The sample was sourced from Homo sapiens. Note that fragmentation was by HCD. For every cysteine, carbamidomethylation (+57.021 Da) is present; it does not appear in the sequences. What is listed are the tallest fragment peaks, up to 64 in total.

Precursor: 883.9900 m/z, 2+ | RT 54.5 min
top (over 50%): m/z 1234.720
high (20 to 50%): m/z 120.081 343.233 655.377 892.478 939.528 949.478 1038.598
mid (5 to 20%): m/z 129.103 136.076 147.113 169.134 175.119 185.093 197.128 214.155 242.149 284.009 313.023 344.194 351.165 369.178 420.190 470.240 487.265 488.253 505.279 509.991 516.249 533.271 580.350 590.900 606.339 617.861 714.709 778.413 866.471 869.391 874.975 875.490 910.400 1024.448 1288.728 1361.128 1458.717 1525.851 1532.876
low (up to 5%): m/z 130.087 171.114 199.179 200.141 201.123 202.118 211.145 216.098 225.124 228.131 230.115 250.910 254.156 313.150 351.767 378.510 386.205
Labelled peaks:
y1+	147.113
y3+	343.233
y6+	655.377
y9+	939.528
y10+	1038.598
y12+	1234.720
y12++	617.861
y15+	1525.851
b2+	242.149
b4+	386.205
b5+	533.271
y1-H2O+	129.103
y1-NH3+	130.087
b2-NH3+	225.124
b4-NH3+	369.178
b5-NH3+	516.249
a2+	214.155
a5+	505.279
precursor-H2O++	874.975
precursor-NH3++	875.490
int. PV-CO	169.134
int. PS	185.093
int. PV	197.128
int. LS	201.123
int. LP	211.145
int. SQ	216.098
int. PSQ	313.150
int. FPV	344.194
Imm-F	120.081
Plausible peptides:
1. QLSGFPVVGNLPSQPVK (firm)
PTMs: none
Calculated mass: 1765.9727 Da
Precursor mass error: -4.1 ppm
Share of listed intensity explained: 63%
Bond coverage: 8 of 16
Protein: Vasculin (GPBP1, Q86WP2)
Position in protein: 184-200
Species: Homo sapiens
Precursor neutral mass: 1765.965 Da